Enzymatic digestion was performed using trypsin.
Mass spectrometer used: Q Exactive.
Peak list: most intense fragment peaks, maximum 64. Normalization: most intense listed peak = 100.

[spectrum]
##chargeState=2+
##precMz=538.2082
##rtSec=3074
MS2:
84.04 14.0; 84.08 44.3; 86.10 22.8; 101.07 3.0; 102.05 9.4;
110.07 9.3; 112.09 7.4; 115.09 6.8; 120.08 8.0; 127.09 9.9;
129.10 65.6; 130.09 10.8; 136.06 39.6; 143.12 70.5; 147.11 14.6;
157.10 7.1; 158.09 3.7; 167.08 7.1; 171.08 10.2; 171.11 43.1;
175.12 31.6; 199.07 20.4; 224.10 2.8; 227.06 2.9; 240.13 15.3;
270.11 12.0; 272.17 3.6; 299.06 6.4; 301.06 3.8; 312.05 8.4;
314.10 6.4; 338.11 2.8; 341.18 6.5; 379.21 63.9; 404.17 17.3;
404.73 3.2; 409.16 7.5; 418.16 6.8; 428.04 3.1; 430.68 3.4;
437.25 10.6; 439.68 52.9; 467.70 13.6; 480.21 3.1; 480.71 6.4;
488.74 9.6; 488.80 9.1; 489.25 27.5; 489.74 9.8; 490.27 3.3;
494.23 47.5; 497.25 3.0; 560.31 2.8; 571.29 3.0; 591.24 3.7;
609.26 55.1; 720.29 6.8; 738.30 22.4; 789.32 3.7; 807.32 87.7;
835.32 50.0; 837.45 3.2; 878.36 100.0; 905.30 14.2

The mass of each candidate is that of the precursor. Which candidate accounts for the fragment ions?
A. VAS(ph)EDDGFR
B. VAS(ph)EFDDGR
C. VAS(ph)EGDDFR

Result: A, VAS(ph)EDDGFR. Matched b and y fragment ions: 8 for A, 6 for B and 6 for C.

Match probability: 99%
Ions assigned:
84.04 → E-H2O immonium
102.05 → E immonium
112.09 → R-NH3 immonium
120.08 → F immonium
143.12 → a2
158.09 → y1-NH3
171.11 → b2
175.12 → y1
240.13 → b3-H3PO4
338.11 → b3
379.21 → y3
404.17 → y7-H3PO4 2+
439.68 → y8-H3PO4 2+
494.23 → y4
609.26 → y5
720.29 → y6-H2O
738.30 → y6
807.32 → y7-H3PO4
878.36 → y8-H3PO4
905.30 → y7